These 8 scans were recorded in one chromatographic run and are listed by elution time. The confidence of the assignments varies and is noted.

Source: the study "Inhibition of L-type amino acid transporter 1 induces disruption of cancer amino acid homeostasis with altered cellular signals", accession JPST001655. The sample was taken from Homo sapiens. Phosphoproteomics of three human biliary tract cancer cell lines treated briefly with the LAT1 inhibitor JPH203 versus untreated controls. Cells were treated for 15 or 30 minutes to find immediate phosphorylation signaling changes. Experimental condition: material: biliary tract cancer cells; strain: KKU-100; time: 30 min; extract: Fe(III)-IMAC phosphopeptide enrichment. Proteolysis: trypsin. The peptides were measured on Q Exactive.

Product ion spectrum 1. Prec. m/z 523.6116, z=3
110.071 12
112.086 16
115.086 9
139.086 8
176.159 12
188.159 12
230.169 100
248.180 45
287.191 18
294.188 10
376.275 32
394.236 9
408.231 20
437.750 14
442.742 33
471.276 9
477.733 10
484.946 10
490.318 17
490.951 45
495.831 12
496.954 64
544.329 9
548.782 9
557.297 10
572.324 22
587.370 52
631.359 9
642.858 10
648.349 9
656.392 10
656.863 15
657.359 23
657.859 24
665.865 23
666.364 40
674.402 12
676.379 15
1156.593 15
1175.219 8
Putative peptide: [TMT6plex]-GPSTSRS[Phospho]PNK[TMT6plex] - strong / [TMT6plex]-GPSTS[Phospho]RSPNK[TMT6plex] - very weak
Annotation under the best match:
mz,ion
230.17,cleaved tag
587.37,y3
490.95,precursor-H3PO4+++
442.74,b7-H3PO4++
376.28,y1
572.32,b4
408.23,b6++
287.19,b1
490.32,y2
112.09,imm. R-NH3
294.19,y3++
656.39,y4-H3PO4
471.28,b3
544.33,a4

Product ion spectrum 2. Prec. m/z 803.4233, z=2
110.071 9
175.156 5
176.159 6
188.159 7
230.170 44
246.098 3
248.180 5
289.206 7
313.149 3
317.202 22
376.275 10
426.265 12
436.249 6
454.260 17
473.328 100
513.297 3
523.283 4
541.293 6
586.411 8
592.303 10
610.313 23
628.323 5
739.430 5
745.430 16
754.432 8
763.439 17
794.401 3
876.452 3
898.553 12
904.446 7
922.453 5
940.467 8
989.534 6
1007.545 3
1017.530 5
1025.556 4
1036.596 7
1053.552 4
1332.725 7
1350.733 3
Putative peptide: [TMT6plex]-SHSS[Phospho]PSQIPK[TMT6plex] - strong
Annotation:
mz,ion
473.33,y2
230.17,cleaved tag
610.31,b4-H3PO4
317.20,b1
454.26,b2
426.27,a2
898.55,y6
376.28,y1
110.07,imm. H
586.41,y3
754.43,precursor-H3PO4++
289.21,a1
541.29,b3
436.25,b2-H2O
922.45,b7-H3PO4
523.28,b3-H2O
794.40,b6-H3PO4
313.15,internal PSQ
513.30,a3

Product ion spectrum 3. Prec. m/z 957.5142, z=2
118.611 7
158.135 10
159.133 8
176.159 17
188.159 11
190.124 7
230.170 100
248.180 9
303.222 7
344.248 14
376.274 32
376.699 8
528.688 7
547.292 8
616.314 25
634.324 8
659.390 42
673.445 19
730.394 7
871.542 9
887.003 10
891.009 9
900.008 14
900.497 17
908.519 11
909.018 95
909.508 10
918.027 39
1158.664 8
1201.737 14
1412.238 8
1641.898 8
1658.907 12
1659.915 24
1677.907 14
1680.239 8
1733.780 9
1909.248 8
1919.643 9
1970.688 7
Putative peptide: [TMT6plex]-TSESPS[Phospho]K[TMT6plex]PGEK[TMT6plex] - moderate / [TMT6plex]-TSES[Phospho]PSK[TMT6plex]PGEK[TMT6plex] - very weak
Annotation under the best match:
mz,ion
230.17,cleaved tag
659.39,y4
376.27,y1
616.31,b4-H2O
908.52,precursor-H3PO4++
634.32,b4
547.29,b3
303.22,a1

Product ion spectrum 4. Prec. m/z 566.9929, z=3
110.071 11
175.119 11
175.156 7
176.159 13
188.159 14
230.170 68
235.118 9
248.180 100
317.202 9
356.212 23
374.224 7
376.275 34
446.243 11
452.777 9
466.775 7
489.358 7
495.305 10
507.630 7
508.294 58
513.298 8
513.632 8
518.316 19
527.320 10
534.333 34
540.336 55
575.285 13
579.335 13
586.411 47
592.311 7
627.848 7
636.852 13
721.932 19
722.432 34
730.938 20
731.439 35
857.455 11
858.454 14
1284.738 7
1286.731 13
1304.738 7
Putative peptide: [TMT6plex]-SEEK[TMT6plex]T[Phospho]PIK[TMT6plex] - very strong
Annotation:
mz,ion
230.17,cleaved tag
508.29,b5-H3PO4++
586.41,y3
534.33,precursor-H3PO4+++
376.28,y1
575.29,b3
446.24,b2
317.20,b1
489.36,y2
466.78,b4++

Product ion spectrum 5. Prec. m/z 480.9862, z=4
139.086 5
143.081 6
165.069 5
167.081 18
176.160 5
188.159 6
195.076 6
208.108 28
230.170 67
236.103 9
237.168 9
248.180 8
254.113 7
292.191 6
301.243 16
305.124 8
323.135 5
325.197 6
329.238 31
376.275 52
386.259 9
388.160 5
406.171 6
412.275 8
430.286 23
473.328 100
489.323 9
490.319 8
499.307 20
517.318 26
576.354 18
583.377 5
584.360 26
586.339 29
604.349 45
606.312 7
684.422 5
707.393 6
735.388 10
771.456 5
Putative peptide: [TMT6plex]-VTSSMSS[Phospho]PSM[Oxidation]QPK[TMT6plex] - moderate / [TMT6plex]-VTSSMS[Phospho]SPSM[Oxidation]QPK[TMT6plex] - very weak / [TMT6plex]-VTSSMSSPS[Phospho]M[Oxidation]QPK[TMT6plex] - very weak
Annotation under the best match:
mz,ion
473.33,y2
230.17,cleaved tag
376.28,y1
604.35,b4
329.24,b1
586.34,b4-H2O
517.32,b3
584.36,y3-NH3
430.29,b2
499.31,b3-H2O
576.35,a4
301.24,a1
735.39,b5
237.17,y2++
489.32,a3
412.28,b2-H2O
707.39,a5
583.38,y3-H2O
771.46,y5-CH4SO
684.42,y4-CH4SO

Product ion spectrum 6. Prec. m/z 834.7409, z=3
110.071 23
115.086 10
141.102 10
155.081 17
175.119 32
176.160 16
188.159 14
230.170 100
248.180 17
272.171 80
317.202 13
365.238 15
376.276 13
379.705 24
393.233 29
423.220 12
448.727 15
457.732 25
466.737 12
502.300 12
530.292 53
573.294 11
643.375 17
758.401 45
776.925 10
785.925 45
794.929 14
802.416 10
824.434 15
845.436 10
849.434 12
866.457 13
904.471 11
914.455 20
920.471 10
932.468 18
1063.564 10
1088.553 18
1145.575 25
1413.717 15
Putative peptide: [TMT6plex]-YHLDSSVGGPGPAAGPGGTRS[Phospho]PR - strong
Annotation:
mz,ion
230.17,cleaved tag
272.17,y2
530.29,b2
758.40,b4
175.12,y1
393.23,b1
457.73,b6-H2O++
1145.58,b9
379.71,b4++
110.07,imm. H
914.46,b6-H2O
932.47,b6
1088.55,b8
643.38,b3
155.08,internal GP
365.24,a1
866.46,y9-H3PO4
502.30,a2
466.74,b6++
423.22,b5++
904.47,a6
573.29,b9++
845.44,b5

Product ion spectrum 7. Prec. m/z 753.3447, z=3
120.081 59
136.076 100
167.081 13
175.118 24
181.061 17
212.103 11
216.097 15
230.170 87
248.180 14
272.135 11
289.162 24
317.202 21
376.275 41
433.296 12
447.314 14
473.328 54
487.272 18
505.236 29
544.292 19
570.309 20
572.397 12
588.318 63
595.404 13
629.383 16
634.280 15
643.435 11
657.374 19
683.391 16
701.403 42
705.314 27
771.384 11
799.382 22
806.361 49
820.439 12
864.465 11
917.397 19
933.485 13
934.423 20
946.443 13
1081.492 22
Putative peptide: [TMT6plex]-STS[Phospho]TLYSQFQTAESENR - weak / [TMT6plex]-ST[Phospho]STLYSQFQTAESENR - very weak / [TMT6plex]-STST[Phospho]LYSQFQTAESENR - very weak
Annotation under the best match:
mz,ion
136.08,imm. Y
230.17,cleaved tag
588.32,b4-H3PO4
120.08,imm. F
806.36,y7
701.40,b5-H3PO4
505.24,y4
705.31,y6
289.16,y2
175.12,y1
1081.49,y9
799.38,b5
317.20,b1
934.42,y8
917.40,y8-NH3
487.27,b3-H3PO4
634.28,y5
216.10,internal SQ
272.14,y2-NH3
864.47,b6-H3PO4
771.38,a5

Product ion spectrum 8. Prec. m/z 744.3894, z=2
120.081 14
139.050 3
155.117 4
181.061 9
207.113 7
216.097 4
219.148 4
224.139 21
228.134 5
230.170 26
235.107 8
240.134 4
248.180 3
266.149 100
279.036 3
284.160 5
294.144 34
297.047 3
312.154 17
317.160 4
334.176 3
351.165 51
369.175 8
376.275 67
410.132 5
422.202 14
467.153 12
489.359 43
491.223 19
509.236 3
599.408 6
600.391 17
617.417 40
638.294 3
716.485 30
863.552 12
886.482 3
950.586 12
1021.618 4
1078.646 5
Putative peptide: [Acetyl]-SS[Phospho]LGASFVQIK[TMT6plex] - moderate / [Acetyl]-S[Phospho]SLGASFVQIK[TMT6plex] - very weak
Annotation under the best match:
mz,ion
376.28,y1
489.36,y2
617.42,y3
716.49,y4
230.17,cleaved tag
600.39,y3-NH3
312.15,b3-H3PO4
120.08,imm. F
467.15,b4
863.55,y5
950.59,y6
235.11,internal SF
369.18,b4-H3PO4
207.11,internal SF-CO
599.41,y3-H2O
1078.65,y8
410.13,b3
228.13,internal VQ
216.10,internal GAS
1021.62,y7
279.04,b2-H2O
334.18,internal SFV
297.05,b2